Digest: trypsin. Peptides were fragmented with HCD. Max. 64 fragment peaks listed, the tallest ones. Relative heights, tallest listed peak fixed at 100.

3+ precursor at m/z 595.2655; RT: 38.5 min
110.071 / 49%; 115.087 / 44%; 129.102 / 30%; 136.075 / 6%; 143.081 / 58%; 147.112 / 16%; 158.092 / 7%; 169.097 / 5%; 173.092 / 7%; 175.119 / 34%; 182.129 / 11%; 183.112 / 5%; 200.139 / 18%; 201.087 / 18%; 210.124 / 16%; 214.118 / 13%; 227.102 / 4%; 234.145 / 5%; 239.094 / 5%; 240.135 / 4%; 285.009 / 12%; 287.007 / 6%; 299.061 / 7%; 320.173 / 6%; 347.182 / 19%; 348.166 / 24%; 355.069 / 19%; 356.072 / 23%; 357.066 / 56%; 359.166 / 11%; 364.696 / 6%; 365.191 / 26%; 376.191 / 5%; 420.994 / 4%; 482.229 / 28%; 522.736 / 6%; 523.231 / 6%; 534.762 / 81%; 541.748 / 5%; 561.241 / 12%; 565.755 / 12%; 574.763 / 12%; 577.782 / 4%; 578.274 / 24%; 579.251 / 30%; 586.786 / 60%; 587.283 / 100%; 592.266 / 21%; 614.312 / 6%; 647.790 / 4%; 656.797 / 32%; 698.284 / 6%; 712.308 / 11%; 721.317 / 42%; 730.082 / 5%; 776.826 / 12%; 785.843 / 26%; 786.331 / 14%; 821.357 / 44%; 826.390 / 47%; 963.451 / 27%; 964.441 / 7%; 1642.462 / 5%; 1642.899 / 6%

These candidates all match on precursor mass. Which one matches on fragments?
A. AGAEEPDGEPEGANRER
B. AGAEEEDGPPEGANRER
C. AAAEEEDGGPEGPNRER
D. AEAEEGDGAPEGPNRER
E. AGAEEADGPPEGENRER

C, i.e. AAAEEEDGGPEGPNRER. In terms of matched b and y ions, the counts are 1 for A, 1 for B, 9 for C, 3 for D and 1 for E.

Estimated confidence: very strong, 99%
Ions assigned:
  175.119 y1
  364.696 y6 2+
  534.762 y10 2+
  656.797 y12 2+
  721.317 y13 2+
  785.843 y14 2+
  821.357 y15 2+
  143.081 b2
  214.118 b3
  158.092 y1-NH3
  647.790 y12-H2O 2+
  712.308 y13-H2O 2+
  776.826 y14-H2O 2+
  115.087 a2